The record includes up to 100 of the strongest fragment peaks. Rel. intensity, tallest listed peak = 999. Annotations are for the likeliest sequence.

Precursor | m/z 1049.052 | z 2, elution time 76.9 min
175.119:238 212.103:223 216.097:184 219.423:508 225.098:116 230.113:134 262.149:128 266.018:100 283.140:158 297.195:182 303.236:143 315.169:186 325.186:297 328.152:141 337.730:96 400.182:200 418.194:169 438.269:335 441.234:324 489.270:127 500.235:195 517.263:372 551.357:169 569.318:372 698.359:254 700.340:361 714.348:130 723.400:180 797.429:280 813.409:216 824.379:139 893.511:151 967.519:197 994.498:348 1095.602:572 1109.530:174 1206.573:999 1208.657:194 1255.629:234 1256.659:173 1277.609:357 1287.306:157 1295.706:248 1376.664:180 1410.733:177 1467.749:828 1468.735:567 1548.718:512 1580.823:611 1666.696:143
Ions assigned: y1 at 175.119, y2 at 262.149, y4 at 569.318, y5 at 698.359, y6 at 797.429, y8 at 967.519, y10 at 1095.602, y11 at 1208.657, y12 at 1295.706, y13 at 1410.733, y14 at 1467.749, y15 at 1580.823, b4 at 418.194, b5 at 517.263, b4-H2O at 400.182, b5-NH3 at 500.235, a5 at 489.270, int TNV at 315.169
Shortlist:
* TTTNVLGDSLGAGIVEH[Carbamidomethyl]LSR, 75%
Precursor neutral mass: 2096.089 Da

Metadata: Species: Homo sapiens. Sample details: material: medulla oblongata; clinical group: normal. Protein cleavage by trypsin. Peptides were fragmented with HCD and the spectra were recorded on Q Exactive HF.